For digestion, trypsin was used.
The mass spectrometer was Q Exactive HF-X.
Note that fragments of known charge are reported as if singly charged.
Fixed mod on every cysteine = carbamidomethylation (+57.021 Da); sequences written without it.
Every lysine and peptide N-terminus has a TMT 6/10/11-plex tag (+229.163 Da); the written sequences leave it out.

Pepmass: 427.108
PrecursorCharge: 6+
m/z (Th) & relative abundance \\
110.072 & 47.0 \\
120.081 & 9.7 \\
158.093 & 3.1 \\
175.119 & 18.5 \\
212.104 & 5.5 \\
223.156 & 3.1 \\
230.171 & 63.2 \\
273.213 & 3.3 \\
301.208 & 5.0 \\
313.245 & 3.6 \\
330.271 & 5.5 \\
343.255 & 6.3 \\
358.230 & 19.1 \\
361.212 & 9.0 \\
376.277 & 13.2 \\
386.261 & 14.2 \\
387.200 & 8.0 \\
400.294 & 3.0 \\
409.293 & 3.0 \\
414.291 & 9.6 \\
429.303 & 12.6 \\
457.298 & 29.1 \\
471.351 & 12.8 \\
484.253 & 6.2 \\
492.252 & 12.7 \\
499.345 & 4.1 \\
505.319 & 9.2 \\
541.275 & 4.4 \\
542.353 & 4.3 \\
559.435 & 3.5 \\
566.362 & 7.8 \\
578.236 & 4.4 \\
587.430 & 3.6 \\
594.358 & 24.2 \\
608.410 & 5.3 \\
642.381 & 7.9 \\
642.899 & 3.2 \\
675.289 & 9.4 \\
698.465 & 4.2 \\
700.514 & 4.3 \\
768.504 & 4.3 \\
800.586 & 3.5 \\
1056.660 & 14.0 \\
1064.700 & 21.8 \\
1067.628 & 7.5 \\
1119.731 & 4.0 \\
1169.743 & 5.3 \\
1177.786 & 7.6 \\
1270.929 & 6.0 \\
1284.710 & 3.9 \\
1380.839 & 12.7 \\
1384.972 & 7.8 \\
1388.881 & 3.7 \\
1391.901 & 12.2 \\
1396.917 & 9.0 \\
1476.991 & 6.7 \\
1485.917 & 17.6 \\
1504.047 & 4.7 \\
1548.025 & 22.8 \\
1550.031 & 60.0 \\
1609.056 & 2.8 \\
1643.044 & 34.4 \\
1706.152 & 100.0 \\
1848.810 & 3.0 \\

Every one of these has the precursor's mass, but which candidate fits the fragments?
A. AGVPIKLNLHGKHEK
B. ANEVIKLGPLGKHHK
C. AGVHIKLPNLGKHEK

C, namely AGVHIKLPNLGKHEK. Matched b and y ions stand at 7 for A, 3 for B and 13 for C.

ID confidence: 0.99
Fragment annotation: {"Imm-H": 110.07, "tag ion": 230.17, "a(1)": 273.21, "b(1)": 301.21, "b(2)": 358.23, "y(1)": 376.28, "a(3)": 429.30, "b(3)": 457.30, "y(2)": 505.32, "a(4)": 566.36, "b(4)": 594.36, "HIK internal": 608.41, "y(3)": 642.38, "y(5)": 1056.66, "b(6)": 1064.70, "y(6)": 1169.74, "b(7)": 1177.79, "y(8)": 1380.84, "b(9)": 1388.88}